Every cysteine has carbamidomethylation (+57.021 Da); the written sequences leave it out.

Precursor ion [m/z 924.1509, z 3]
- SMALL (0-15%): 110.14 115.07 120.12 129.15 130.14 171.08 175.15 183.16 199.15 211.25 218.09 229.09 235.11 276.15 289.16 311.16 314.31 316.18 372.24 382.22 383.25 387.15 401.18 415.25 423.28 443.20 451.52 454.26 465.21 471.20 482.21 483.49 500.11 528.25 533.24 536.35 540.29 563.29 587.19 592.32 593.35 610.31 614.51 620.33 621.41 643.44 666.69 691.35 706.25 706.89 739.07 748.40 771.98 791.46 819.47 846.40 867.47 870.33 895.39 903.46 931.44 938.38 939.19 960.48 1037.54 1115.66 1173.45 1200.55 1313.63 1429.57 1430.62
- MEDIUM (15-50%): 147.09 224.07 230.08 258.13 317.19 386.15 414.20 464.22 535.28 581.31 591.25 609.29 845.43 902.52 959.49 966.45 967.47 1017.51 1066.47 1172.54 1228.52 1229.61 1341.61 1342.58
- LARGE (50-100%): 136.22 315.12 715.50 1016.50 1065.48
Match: VVDASHPLFVYLPCGVGGGPGGVAFGLK
Estimated confidence: very high
Modified residues: only the fixed ones | Molecular formula: C129H196N32O34S | Calculated monoisotopic mass: 2769.4312 Da | Intensity explained: 66% | Bond coverage: 20 of 27 | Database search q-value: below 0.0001 | Precursor neutral mass: 2769.431 Da | Residues the ladder does not order: D3-H6, L8-F9, G22-V23, G26-L27
Marked peaks:
- 147.09: y1
- 317.19: y3
- 464.22: y4
- 535.28: y5
- 691.35: y7
- 748.40: y8
- 845.43: y9
- 423.28: y9^2
- 902.52: y10
- 959.49: y11
- 1016.50: y12
- 1115.66: y13
- 1172.54: y14
- 666.69: y15^2
- 1429.57: y16
- 715.50: y16^2
- 771.98: y17^2
- 199.15: b2
- 609.29: b6
- 706.25: b7
- 966.45: b9
- 1065.48: b10
- 533.24: b10^2
- 1228.52: b11
- 1341.61: b12
- 454.26: b5-H2O
- 591.25: b6-H2O
- 171.08: a2
- 1037.54: a10
- 1200.55: a11
- 1313.63: a12
- 819.47: b8 or b15-H2O^2
- 110.14: imm. H
- 120.12: imm. F
- 136.22: imm. Y
- 465.21: y4 13C
- 536.35: y5 13C
- 592.32: b6-H2O 13C
- 610.31: b6 13C
- 846.40: y9 13C
- 903.46: y10 13C
- 960.48: y11 13C
- 967.47: b9 13C
- 1017.51: y12 13C
- 1066.47: b10 13C
- 1173.45: y14 13C
- 1229.61: b11 13C
- 1342.58: b12 13C
- 1430.62: y16 13C

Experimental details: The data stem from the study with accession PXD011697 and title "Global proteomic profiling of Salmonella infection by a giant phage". Sampled organism(s): Salmonella phage SPN3US. Experimental condition: material: cells; medium: M9CA medium with glucose. The digesting enzyme was trypsin. Instrument: Orbitrap Fusion Lumos. MS2 resolution: low (0.5 m/z tolerance).